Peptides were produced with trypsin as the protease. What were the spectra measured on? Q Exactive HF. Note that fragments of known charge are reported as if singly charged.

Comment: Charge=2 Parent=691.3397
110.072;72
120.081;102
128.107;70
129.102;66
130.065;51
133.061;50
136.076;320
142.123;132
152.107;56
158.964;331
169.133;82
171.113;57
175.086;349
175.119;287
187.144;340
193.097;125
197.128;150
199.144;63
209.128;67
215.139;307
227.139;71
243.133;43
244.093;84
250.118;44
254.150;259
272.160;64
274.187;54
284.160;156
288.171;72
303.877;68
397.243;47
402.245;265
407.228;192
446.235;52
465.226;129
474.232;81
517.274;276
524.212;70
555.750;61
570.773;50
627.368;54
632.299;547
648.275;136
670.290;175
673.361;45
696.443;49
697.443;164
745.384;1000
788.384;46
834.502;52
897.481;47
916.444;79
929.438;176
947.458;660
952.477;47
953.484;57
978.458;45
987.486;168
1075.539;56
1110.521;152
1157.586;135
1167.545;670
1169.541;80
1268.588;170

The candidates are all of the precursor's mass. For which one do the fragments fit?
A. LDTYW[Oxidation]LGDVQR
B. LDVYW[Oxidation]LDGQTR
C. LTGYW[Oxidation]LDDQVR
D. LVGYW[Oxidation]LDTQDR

Answer: C (LTGYW[Oxidation]LDDQVR). For the b and y ions, the match counts are 4 for A, 3 for B, 13 for C and 3 for D.

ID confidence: 0.90
Labelled peaks: 175.119: y1 +R | 274.187: y2 +V | 402.245: y3 +Q | 517.274: y4 +D | 632.299: y5 +D | 745.384: y6 +L | 947.458: y7 +W[Oxidation] | 474.232: y7++ | 1110.521: y8 +Y | 1167.545: y9 +G | 1268.588: y10 +T | 215.139: b2 +LT | 272.160: b3 +G | 929.438: y7-H2O | 465.226: y7-H2O++ | 197.128: b2-H2O | 254.150: b3-H2O | 187.144: a2 | 244.093: int DQ | 524.212: int TGYW[Oxidation] | 136.076: imm(Y)